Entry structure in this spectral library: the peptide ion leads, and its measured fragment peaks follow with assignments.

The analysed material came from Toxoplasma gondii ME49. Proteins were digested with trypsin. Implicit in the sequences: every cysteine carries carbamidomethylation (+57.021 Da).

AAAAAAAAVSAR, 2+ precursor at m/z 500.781
858.480;322 "y10"
787.443;488 "y9"
758.419;10
755.406;31 "b10"
745.481;11
716.406;991 "y8"
698.394;12 "y8-18"
668.373;23 "b9"
662.312;11
645.369;999 "y7"
628.341;10 "y7-17"
597.336;18
574.331;775 "y6"
569.304;30 "b8"
542.297;11
526.300;17
503.294;478 "y5"
498.268;115 "b7"
491.775;63 "parent-18^2"
471.984;11
470.256;42
456.257;12 "y11-18^2"
455.263;14
453.245;27
450.224;23
432.257;247 "y4"
427.230;252 "b6"
415.228;14 "y4-17"
399.235;69 "a6"
394.225;11 "y9^2"
382.209;109
358.706;32 "y8^2"
356.193;362 "b5"
338.182;12 "b5-18"
333.188;158 "y3"
328.198;160 "a5"
323.187;19 "y7^2"
316.162;29 "y3-17"
313.151;49
311.172;158
285.156;525 "b4"
283.176;12
257.161;189 "a4"
246.156;32 "y2"
242.114;30
240.134;126
214.119;666 "b3"
175.119;69 "y1"
169.097;217
160.108;12
158.093;22 "y1-17"
145.097;11
Confidence: 99%

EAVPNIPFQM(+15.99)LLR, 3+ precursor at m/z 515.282
1147.630;36 "y9"
1033.583;41 "y8"
920.502;946 "y7"
903.480;31 "y7-17"
856.504;545 "y7-64"
823.450;278 "y6"
759.451;156 "y6-64"
676.381;322 "y5"
659.355;110 "y5-17"
658.370;40
633.307;38 "internal PFQM(+15.99)L"
624.335;176 "b6"
622.844;122 "y10^2"
612.383;211 "y5-64"
606.324;105 "b6-18"
596.340;28 "a6"
595.356;61
569.309;50 "internal PNIPF"
548.322;249 "y4"
541.313;26
525.267;60
511.251;113 "b5"
508.239;24
497.271;67
493.241;30 "b5-18"
484.324;92 "y4-64"
470.255;26
460.754;538 "y7^2"
457.303;23
454.229;50
452.241;78 "y7-17^2"
428.755;113 "y7-64^2"
424.234;32
422.239;69 "internal PNIP"
420.242;27
412.182;35
401.287;138 "y3"
397.208;29 "b4"
396.260;34
394.233;47
373.186;53 "internal PFQ"
353.181;37
338.694;40 "y5^2"
325.187;446 "internal PNI"
300.155;71 "b3"
298.182;28
297.192;75
289.668;22
288.203;75 "y2"
282.145;44 "b3-18"
280.165;47
254.150;73
245.128;122 "internal PF"
229.129;40
217.133;133 "internal PF-28"
212.103;999 "internal PN"
201.087;242 "b2"
200.139;45
184.108;69 "internal PN-28"
183.076;54 "b2-18"
175.119;127 "y1"
173.092;92 "a2"
167.081;24
155.081;28
Confidence: 99%

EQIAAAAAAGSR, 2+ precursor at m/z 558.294
923.459;124 "b11-18"
918.456;138
879.409;114
858.480;395 "y10"
826.412;115
825.456;146
747.371;674
746.367;382
745.395;639 "y9"
740.385;115
733.348;999
729.903;110
715.337;120
698.351;151
676.326;160
674.358;491 "y8"
624.355;119
623.351;100
619.299;113
614.369;127
613.310;140
603.320;424 "y7"
569.304;169
555.270;133
552.271;138
549.769;243
549.283;392 "parent-18^2"
546.265;101
541.276;138
541.225;100
540.310;124
540.258;241
532.284;372 "y6"
517.278;110
507.219;140
503.235;110
495.257;106 "b5-18"
493.750;139
480.236;115
474.223;104
462.234;136
461.247;193 "y5"
458.237;192
456.230;169
424.219;187 "b4-18"
422.211;99
416.216;99
414.696;102
413.232;110
373.687;139
367.176;153
365.182;132
353.181;318 "b3-18"
337.187;380
313.151;112
270.181;247
258.108;530 "b2"
240.098;213 "b2-18"
226.156;109
209.092;137
175.119;297 "y1"
171.113;260
157.097;123
147.113;188
Confidence: 99%

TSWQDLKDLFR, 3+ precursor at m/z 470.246
1034.564;78 "y8"
1017.532;33 "y8-17"
906.505;286 "y7"
889.477;45 "y7-17"
840.405;67
793.410;48
791.476;192 "y6"
678.392;158 "y5"
654.341;660 "y10^2"
646.850;30
645.831;44 "y10-17^2"
642.786;29
627.822;55
610.824;999 "y9^2"
602.311;193 "y9-17^2"
593.305;72
591.319;39
582.296;32
556.215;36
550.298;321 "y4"
534.777;37
517.785;306 "y8^2"
517.203;36 "internal SWQD"
509.272;279 "y8-17^2"
508.779;99 "y8-18^2"
478.727;30 "b8-18^2"
461.385;31
454.228;29
453.755;61 "y7^2"
453.216;30
452.291;50
449.566;190
446.141;36
444.259;29
442.281;66
438.306;43
437.806;31
435.271;205 "y3"
434.319;31
430.173;61 "internal WQD"
417.284;39
413.145;35
403.807;34
401.877;31
396.242;136 "y6^2"
384.704;38
379.371;31
357.176;79 "internal QDL"
354.140;34
342.130;38
339.701;83 "y5^2"
315.145;34 "internal WQ"
298.118;71
274.118;159 "internal SW"
246.123;67 "internal SW-28"
213.087;38
204.113;40
201.124;42
189.087;245 "b2"
187.072;155
175.119;39 "y1"
171.076;30 "b2-18"
161.092;395 "a2"
159.092;335 "imm. W"
Confidence: 99%

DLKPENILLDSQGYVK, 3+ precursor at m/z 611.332
1044.479;116
1022.551;265 "y9"
923.520;298 "b8"
909.469;999 "y8"
846.492;105
810.436;739 "b7"
802.438;162 "y14^2"
798.290;102
796.383;739 "y7"
793.403;199 "b7-17"
792.426;88 "b7-18"
782.427;92
767.037;106
752.362;87
702.766;109
699.328;83
697.352;805 "b6"
695.383;216
681.357;559 "y6"
680.283;92
659.350;93
642.250;91
632.111;81
594.310;225
593.300;90
590.974;117
583.785;155
583.331;152
582.324;138
577.311;127
575.693;100
571.770;116
570.777;114
567.314;82 "b10-18^2"
565.749;109
563.281;89
551.292;127
547.764;109
547.303;98
546.624;102
545.181;87
537.767;96
536.354;96
528.785;128
525.747;120
525.359;83
521.537;93
517.165;134
513.130;85
505.728;157
466.266;164 "y4"
454.230;160 "internal PENI"
440.969;90
409.219;96
383.202;105
342.176;91
341.145;110 "internal PEN"
246.176;127
229.123;137
201.121;185 "a2"
199.167;106
159.089;94
157.113;99
147.113;191 "y1"
Confidence: 99%